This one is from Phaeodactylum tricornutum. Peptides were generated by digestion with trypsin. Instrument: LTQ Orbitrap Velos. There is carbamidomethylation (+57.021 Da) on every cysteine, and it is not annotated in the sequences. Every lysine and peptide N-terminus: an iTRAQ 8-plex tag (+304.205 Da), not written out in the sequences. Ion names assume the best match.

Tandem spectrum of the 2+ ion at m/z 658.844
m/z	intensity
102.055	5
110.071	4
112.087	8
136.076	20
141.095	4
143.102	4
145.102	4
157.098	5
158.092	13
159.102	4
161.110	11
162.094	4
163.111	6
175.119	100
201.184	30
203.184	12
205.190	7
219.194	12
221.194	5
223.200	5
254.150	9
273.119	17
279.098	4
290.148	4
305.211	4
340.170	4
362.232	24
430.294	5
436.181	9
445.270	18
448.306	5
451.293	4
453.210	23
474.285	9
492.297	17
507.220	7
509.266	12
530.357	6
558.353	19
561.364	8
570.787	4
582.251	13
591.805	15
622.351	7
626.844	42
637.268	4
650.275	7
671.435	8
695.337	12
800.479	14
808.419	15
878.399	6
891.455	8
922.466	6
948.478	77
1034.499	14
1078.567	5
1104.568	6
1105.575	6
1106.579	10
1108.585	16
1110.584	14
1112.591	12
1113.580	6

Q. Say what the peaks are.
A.
imm(E) 102.055
imm(R-NH3) 112.087
imm(Y) 136.076
y1-NH3 158.092
y1 175.119
y2-NH3 273.119
y2 290.148
intact tag 305.211
b1 362.232
y3-NH3 436.181
b2-CH4SO 445.270
y3 453.210
b2 509.266
b3-CH4SO 558.353
y4 582.251
b3 622.351
parent-CH4SO++ 626.844
b4-CH4SO 671.435
y5 695.337
b5-CH4SO 800.479
y6 808.419
y7-CH4SO 891.455
b7-CH4SO 1078.567

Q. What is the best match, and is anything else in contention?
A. GM[Oxidation]LIEYDR
Est. probability: 0.99
Alternative assignments: none

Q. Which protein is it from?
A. Calcineurin-like phosphoesterase domain-containing protein (PHATRDRAFT_48680, B7G833), residues 425 to 432.

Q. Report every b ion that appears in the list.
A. b1, b2 and b3.

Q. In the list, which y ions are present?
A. y1, y2, y3, y4, y5 and y6.

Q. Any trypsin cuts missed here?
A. It has none.